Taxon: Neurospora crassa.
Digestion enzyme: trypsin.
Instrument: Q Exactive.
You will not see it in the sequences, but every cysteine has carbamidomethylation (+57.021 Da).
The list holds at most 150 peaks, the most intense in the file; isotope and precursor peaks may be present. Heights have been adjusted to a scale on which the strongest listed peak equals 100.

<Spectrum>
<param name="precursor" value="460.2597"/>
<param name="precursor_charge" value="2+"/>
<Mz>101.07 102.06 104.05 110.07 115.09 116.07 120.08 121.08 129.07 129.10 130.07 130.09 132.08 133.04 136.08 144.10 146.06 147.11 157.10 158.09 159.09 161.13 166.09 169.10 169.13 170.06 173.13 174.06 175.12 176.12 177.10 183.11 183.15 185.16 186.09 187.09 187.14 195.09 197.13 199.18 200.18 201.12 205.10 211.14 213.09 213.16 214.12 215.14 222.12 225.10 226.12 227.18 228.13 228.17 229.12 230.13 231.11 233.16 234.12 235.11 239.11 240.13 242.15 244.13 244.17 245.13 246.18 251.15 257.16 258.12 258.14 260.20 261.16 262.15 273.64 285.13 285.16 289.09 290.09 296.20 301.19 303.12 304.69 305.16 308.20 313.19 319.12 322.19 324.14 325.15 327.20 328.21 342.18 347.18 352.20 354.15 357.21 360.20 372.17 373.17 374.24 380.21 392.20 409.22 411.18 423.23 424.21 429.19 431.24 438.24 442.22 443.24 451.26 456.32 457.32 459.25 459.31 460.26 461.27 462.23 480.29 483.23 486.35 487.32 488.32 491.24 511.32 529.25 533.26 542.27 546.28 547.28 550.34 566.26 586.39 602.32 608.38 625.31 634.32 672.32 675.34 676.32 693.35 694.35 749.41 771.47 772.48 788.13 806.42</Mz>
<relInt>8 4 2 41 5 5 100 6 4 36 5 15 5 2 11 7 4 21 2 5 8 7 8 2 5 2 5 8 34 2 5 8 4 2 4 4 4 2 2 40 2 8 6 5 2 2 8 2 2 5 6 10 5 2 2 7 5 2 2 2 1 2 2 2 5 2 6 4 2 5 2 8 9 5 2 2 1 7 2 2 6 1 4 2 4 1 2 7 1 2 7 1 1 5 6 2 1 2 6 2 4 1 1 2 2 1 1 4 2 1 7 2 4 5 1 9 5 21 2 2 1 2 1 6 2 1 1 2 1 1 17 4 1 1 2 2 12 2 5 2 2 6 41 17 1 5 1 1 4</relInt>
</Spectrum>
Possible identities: {"LIFSHFR": "95%"}
Precursor error: -3.0 ppm
Intensity explained: 46%
Measured neutral mass: 918.505 Da
Stretches of unproven order: S4-H5
Peak annotations: 175.12 is y1; 322.19 is y2; 546.28 is y4; 273.64 is y4²⁺; 693.35 is y5; 347.18 is y5²⁺; 806.42 is y6; 227.18 is b2; 374.24 is b3; 158.09 is y1-NH3; 305.16 is y2-NH3; 442.22 is y3-NH3; 529.25 is y4-NH3; 675.34 is y5-H2O; 676.32 is y5-NH3; 199.18 is a2; 451.26 is parent-H2O²⁺; 460.26 is parent²⁺; 225.10 is SH internal; 233.16 is IF-CO internal; 235.11 is FS internal; 261.16 is IF internal; 285.13 is HF internal; 354.15 is FSH-H2O internal; 372.17 is FSH internal; 110.07 is imm. H; 120.08 is imm. F; 121.08 is imm. F+i; 176.12 is y1+i; 200.18 is a2+i; 694.35 is y5+i